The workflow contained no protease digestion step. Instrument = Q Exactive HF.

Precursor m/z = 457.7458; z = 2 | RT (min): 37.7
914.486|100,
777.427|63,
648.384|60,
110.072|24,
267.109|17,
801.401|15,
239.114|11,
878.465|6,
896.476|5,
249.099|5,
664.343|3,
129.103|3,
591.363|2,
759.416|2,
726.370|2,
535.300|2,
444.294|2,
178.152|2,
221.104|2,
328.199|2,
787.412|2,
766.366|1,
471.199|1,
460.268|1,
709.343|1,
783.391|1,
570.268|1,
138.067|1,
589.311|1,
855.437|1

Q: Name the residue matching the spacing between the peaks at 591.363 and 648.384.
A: Difference 57.021, in line with glycine (G) (residue mass 57.021).

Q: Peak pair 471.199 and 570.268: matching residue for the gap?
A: The gap equals 99.069 and corresponds to valine (V), which has a residue mass of 99.068.

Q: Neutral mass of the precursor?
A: 913.477 Da, found by subtracting 1.00728 from the m/z and multiplying the difference by 2.

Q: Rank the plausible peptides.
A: HEGFVRGI
Assignment confidence: almost certain, 99%

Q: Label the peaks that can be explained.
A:
444.294 → y4
591.363 → y5
648.384 → y6
777.427 → y7
267.109 → b2
471.199 → b4
570.268 → b5
726.370 → b6
783.391 → b7
328.199 → y3-NH3
759.416 → y7-H2O
249.099 → b2-H2O
709.343 → b6-NH3
766.366 → b7-NH3
239.114 → a2
914.486 → precursor
460.268 → internal-GFVR
110.072 → immonium H

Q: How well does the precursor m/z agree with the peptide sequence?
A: The m/z should be 457.7458 in theory, so the error is +0.1 ppm.